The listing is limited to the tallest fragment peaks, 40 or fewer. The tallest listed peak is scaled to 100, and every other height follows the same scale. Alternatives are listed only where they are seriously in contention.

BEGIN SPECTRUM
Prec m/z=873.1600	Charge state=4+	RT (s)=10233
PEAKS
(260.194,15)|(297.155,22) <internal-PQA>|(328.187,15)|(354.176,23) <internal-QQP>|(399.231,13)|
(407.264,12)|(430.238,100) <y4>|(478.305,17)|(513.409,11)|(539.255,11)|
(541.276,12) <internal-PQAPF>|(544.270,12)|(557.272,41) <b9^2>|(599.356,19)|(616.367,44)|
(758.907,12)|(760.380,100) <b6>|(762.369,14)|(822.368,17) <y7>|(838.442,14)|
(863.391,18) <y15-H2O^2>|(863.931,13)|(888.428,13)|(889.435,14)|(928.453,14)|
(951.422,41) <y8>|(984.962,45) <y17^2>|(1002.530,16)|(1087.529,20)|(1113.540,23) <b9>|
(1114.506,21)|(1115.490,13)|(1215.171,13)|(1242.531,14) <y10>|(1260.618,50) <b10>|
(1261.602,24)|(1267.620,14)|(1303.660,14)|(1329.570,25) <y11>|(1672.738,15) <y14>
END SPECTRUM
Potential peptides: {"RQQPSYPQQFPYPQAPFVSQYENYDPASR at M+1": "moderate, 70%", "RQQPSYPQQFPYPQ(+0.98)APFVSQYENYDPASR": "very low, 20%"}
From protein: Lysyl oxidase homolog 1 (LOXL1, Q08397) | Protein positions: 168-196 | Species: Homo sapiens

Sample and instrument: The sample comes from Homo sapiens. Conditions of this sample: material: saphenous vein tissue; clinical group: normal saphenous vein; extract: 4 M guanidine hydrochloride extract. Fragmentation technique: HCD.